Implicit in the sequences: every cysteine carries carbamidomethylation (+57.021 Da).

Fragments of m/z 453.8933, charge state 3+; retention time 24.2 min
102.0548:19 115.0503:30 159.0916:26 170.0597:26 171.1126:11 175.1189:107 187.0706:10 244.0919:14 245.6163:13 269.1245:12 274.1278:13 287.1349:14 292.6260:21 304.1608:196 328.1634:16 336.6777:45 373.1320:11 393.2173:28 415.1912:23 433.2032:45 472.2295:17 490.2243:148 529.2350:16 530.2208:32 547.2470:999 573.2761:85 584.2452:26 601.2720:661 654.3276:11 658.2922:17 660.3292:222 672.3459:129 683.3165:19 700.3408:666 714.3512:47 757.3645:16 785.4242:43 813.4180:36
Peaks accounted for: y1+ +R 175.1189; y2+ +E 304.1608; y3+ +E 433.2032; y4+ +G 490.2243; y4++ 245.6163; y5+ +G 547.2470; y5++ 274.1278; y6+ +L 660.3292; b3+ +WRE 472.2295; b4+ +E 601.2720; b5+ +V 700.3408; b6+ +L 813.4180; y2-NH3+ 287.1349; y3-H2O+ 415.1912; y5-H2O+ 529.2350; y5-NH3+ 530.2208; b4-NH3+ 584.2452; b4-NH3++ 292.6260; b5-NH3+ 683.3165; a4+ 573.2761; a5+ 672.3459; a6+ 785.4242; int. GG 115.0503; int. LG 171.1126; int. GE 187.0706; int. GGE 244.0919; int. GGEE 373.1320; immonium E 102.0548; immonium W 159.0916
Hits:
  WREEVLGGEER (99%)
Protein's organism: Sordaria macrospora | Observed mass: 1358.658 Da | Residues whose order the peaks leave open: W1-E3

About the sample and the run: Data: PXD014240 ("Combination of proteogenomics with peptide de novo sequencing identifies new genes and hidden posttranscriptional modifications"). The sample was taken from Sordaria macrospora. Sample details: strain: R19027 (wild type); genotype: wild type; genome: PRJNA391581; material: mycelium; time: 7 days; medium: BMM liquid medium; method: trypsin digestion, pH 8. The proteins were cleaved with trypsin.